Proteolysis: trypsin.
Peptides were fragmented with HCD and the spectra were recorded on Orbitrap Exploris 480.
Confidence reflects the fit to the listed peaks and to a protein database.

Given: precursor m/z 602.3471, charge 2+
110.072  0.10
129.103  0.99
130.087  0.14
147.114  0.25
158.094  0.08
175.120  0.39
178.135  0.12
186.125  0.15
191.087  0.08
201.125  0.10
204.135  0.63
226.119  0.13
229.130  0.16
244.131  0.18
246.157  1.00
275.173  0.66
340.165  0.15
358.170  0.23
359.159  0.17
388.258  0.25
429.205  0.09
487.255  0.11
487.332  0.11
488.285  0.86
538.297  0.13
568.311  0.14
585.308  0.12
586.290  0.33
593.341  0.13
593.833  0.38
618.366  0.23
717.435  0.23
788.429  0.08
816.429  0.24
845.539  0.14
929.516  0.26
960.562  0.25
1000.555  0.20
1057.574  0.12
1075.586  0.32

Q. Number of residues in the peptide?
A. It contains 11 residues.

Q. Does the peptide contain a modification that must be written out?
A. No reportable modification.

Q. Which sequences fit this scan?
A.
1) KDDKVMVIAGK [near certain, 99%]

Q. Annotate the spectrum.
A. 129.103 y1-H2O | 130.087 y1-NH3 | 147.114 y1 | 186.125 y2-H2O | 204.135 y2 | 226.119 b2-H2O | 244.131 b2 | 275.173 y3 | 359.159 b3 | 388.258 y4 | 487.255 b4 | 487.332 y5 | 538.297 y10 2+ | 568.311 b5-H2O | 593.341 prec-H2O 2+ | 593.833 prec-NH3 2+ | 618.366 y6 | 717.435 y7 | 816.429 b7 | 845.539 y8 | 929.516 b8 | 960.562 y9 | 1000.555 b9 | 1057.574 b10 | 1075.586 y10

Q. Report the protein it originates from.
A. Large ribosomal subunit protein uL24 (rplX, A0A4V0YR37, Solidesulfovibrio carbinolicus), residues 8 to 18.

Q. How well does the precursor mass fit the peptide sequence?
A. +8.6 ppm, based on a calculated m/z of 602.3419.

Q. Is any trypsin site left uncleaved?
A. 2, after K1 and K4.